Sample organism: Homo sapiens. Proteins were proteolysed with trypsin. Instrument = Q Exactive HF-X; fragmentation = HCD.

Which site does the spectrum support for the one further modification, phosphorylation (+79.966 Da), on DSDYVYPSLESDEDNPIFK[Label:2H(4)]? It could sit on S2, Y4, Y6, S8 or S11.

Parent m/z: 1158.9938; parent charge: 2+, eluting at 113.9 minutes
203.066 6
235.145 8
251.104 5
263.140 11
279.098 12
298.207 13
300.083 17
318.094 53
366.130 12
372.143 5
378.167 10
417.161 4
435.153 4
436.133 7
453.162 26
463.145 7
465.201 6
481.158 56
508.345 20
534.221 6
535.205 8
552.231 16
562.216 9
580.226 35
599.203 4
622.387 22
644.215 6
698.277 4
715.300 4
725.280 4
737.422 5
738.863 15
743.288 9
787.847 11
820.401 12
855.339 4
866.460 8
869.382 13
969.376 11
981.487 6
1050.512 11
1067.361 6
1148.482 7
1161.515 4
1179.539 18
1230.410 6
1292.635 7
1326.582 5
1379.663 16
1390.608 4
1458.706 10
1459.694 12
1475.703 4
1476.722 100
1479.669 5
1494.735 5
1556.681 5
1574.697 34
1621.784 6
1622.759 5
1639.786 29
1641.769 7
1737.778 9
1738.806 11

The site turns out to be S11: DSDYVYPSLES[Phospho]DEDNPIFK[Label:2H(4)]. A modification at S11 accounts for y_9+ at 1148.482 and y_11+ at 1390.608, whereas one at S8 does not. The signal assigned to b_6+ at 743.288, y_13++ at 787.847 and y_13+ at 1574.697 is compatible with S11 and not with Y6. Modification at S11 explains b_4+ at 481.158, b_5+ at 580.226 and y_13+ at 1574.697; modification at Y4 does not.

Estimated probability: 99%
Ions assigned:
| m/z | ion |
|---|---|
| 298.207 | y_2+ |
| 508.345 | y_4+ |
| 622.387 | y_5+ |
| 866.460 | y_7+ |
| 981.487 | y_8+ |
| 1148.482 | y_9+ |
| 1390.608 | y_11+ |
| 1574.697 | y_13+ |
| 787.847 | y_13++ |
| 869.382 | y_14++ |
| 203.066 | b_2+ |
| 318.094 | b_3+ |
| 481.158 | b_4+ |
| 580.226 | b_5+ |
| 743.288 | b_6+ |
| 1050.512 | y_9-H3PO4+ |
| 1179.539 | y_10-H3PO4+ |
| 1292.635 | y_11-H3PO4+ |
| 1379.663 | y_12-H3PO4+ |
| 1476.722 | y_13-H3PO4+ |
| 1556.681 | y_13-H2O+ |
| 738.863 | y_13-H3PO4++ |
| 1639.786 | y_14-H3PO4+ |
| 820.401 | y_14-H3PO4++ |
| 300.083 | b_3-H2O+ |
| 463.145 | b_4-H2O+ |
| 562.216 | b_5-H2O+ |
| 725.280 | b_6-H2O+ |
| 453.162 | a_4+ |
| 552.231 | a_5+ |
| 235.145 | YV-CO internal |
| 251.104 | DY-CO internal |
| 263.140 | YV internal |
| 279.098 | DY internal |
| 366.130 | SDY internal |
| 378.167 | DYV internal |
| 465.201 | SDYV internal |